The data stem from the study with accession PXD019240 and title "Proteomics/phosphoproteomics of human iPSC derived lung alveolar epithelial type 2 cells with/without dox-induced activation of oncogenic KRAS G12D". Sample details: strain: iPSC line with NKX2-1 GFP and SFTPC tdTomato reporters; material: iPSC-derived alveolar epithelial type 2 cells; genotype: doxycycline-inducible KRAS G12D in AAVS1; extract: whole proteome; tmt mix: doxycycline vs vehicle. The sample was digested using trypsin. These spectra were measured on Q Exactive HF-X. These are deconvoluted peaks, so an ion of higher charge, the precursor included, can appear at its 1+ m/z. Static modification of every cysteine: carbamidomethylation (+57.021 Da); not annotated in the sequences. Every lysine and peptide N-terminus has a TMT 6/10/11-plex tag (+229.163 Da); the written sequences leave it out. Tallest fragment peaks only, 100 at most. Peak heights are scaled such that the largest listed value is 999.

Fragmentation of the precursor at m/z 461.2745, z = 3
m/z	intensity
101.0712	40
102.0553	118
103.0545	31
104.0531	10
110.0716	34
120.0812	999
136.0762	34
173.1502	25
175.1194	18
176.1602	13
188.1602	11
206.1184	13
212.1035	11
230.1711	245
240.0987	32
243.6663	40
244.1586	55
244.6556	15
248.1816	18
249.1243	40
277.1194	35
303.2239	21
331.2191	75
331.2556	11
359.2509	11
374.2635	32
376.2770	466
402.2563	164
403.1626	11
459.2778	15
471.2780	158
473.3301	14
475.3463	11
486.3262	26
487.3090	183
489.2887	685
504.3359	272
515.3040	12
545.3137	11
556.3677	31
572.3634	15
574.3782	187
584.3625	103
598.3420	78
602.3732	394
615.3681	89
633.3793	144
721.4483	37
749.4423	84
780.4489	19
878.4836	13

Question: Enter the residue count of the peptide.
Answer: 8 amino acid residues.

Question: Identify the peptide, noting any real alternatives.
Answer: {"TASLFEQK": "99%"}

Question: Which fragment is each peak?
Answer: 376.2770 -> y1+, 504.3359 -> y2+, 633.3793 -> y3+, 780.4489 -> y4+, 331.2191 -> b1+, 402.2563 -> b2+, 489.2887 -> b3+, 602.3732 -> b4+, 749.4423 -> b5+, 878.4836 -> b6+, 359.2509 -> y1-NH3+, 486.3262 -> y2-H2O+, 487.3090 -> y2-NH3+, 244.1586 -> y2-NH3++, 615.3681 -> y3-H2O+, 471.2780 -> b3-H2O+, 584.3625 -> b4-H2O+, 303.2239 -> a1+, 374.2635 -> a2+, 574.3782 -> a4+, 721.4483 -> a5+, 249.1243 -> internal FE-CO, 277.1194 -> internal FE, 101.0712 -> immonium Q, 102.0553 -> immonium E, 120.0812 -> immonium F, 230.1711 -> intact tag

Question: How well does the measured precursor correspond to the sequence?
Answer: The calculated m/z equals 461.2746; accordingly, the error equals -0.1 ppm.

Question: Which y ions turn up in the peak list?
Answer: y1, y2, y3 and y4.